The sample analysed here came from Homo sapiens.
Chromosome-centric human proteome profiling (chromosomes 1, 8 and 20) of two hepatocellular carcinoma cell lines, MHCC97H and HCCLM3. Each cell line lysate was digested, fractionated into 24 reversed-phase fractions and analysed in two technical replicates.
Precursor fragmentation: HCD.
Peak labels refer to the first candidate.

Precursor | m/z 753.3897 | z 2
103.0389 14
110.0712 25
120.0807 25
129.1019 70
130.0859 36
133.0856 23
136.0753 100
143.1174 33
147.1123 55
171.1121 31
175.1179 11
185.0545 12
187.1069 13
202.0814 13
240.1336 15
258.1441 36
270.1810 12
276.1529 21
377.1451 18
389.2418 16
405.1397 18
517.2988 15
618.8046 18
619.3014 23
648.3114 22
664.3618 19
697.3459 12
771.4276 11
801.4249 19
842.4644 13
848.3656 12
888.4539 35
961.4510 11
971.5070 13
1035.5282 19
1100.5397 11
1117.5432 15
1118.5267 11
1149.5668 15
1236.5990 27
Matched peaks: 147.1123 [y1 +K]; 276.1529 [y2 +E]; 389.2418 [y3 +I]; 517.2988 [y4 +Q]; 664.3618 [y5 +F]; 801.4249 [y6 +H]; 888.4539 [y7 +S]; 1035.5282 [y8 +F]; 1149.5668 [y9 +N]; 1236.5990 [y10 +S]; 618.8046 [y10++]; 171.1121 [b2 +LG]; 270.1810 [b3 +V]; 1117.5432 [b10]; 129.1019 [y1-H2O]; 130.0859 [y1-NH3]; 258.1441 [y2-H2O]; 143.1174 [a2]; 187.1069 [internal VS]; 202.0814 [internal SN]; 110.0712 [Imm-H]; 120.0807 [Imm-F]; 619.3014 [y10++ isotope]
Leading candidate: LGVSNFSHFQIEK - 0.99
Mods: none | Calculated monoisotopic mass: 1504.7674 Da | Matched intensity: 65% | Cleavages seen: 11 of 12 | Protein match: Aldo-keto reductase family 1 member B10 (AKR1B10, O60218) | Position in protein: 157-169 | Organism: Homo sapiens | Residues whose order the peaks leave open: L1-G2